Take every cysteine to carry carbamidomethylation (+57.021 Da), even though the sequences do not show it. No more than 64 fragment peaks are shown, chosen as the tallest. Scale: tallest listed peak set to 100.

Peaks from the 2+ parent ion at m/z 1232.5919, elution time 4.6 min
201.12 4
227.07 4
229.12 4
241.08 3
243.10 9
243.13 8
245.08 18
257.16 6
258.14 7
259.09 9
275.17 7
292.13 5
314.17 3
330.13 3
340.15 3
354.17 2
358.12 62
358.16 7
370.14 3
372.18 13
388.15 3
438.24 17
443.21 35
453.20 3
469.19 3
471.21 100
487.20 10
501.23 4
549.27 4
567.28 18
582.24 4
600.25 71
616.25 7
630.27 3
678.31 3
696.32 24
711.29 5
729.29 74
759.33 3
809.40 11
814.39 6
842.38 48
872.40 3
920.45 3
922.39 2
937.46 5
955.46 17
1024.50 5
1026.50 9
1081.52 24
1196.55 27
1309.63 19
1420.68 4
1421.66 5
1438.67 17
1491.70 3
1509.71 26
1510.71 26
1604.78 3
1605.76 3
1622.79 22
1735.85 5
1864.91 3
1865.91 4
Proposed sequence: (ac)-AEDIEEILAEIDGSQIEEYQK [secure]
Elemental formula: C106H166N24O43; Calculated monoisotopic mass: 2463.1541 Da; Cleavages seen: 18 of 20; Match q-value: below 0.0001
Identified fragments:
ion	m/z
internal DI-28	201.12
internal ED-18	227.07
internal DI	229.12
internal EE-18	241.08
b2	243.10
internal IE	243.13
internal ED	245.08
y2-18	257.16
y2-17	258.14
internal EE	259.09
y2	275.17
internal YQ	292.13
internal LAE	314.17
a3	330.13
internal EDI-18	340.15
internal IEE-18	354.17
b3	358.12
internal EDI	358.16
internal IEE	372.18
internal DGSQ	388.15
y3	438.24
a4	443.21
b4-18	453.20
b4	471.21
internal EDIE	487.20
y4-18	549.27
y4	567.28
b5-18	582.24
b5	600.25
y5-18	678.31
y5	696.32
b6-18	711.29
b6	729.29
y6	809.40
b7	842.38
y7-17	920.45
y7	937.46
b8	955.46
y8	1024.50
b9	1026.50
y9	1081.52
y10	1196.55
y11	1309.63
y12-17	1421.66
y12	1438.67
y13-18	1491.70
y13	1509.71
y13 M+1	1510.71
y14-18	1604.78
y14-17	1605.76
y14	1622.79
y16	1864.91
y16 M+1	1865.91

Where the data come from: Proteins were proteolysed with trypsin. Fragmentation used: HCD.